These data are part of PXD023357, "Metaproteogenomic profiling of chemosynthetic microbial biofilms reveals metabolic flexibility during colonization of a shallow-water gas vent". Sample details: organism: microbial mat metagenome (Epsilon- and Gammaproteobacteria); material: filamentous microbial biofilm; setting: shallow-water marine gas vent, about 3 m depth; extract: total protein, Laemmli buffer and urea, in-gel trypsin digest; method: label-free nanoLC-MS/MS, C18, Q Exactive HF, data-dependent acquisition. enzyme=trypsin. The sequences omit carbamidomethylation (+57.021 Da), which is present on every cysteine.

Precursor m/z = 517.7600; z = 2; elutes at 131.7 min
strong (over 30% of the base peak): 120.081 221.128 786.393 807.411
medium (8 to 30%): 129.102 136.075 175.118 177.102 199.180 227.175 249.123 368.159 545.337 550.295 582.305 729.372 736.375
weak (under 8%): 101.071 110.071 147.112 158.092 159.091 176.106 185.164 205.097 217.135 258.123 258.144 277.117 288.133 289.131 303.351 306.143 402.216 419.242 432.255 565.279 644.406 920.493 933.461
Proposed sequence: TFGFYLMR - confident, 99%
Chemical formula: C50H71N11O11S; Monoisotopic mass: 1033.5055 Da; Share of listed intensity explained: 67%; Bonds covered: 6 of 7; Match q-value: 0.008; Neutral mass: 1033.505 Da
Fragment ions: 175.118 y1; 419.242 y3; 582.305 y4; 786.393 y6; 933.461 y7; 249.123 b2; 306.143 b3; 158.092 y1-NH3; 289.131 y2-NH3; 402.216 y3-NH3; 565.279 y4-NH3; 288.133 b3-H2O; 221.128 a2; 177.102 int. FG-CO; 205.097 int. FG; 368.159 int. GFY; 120.081 Imm-F; 136.075 Imm-Y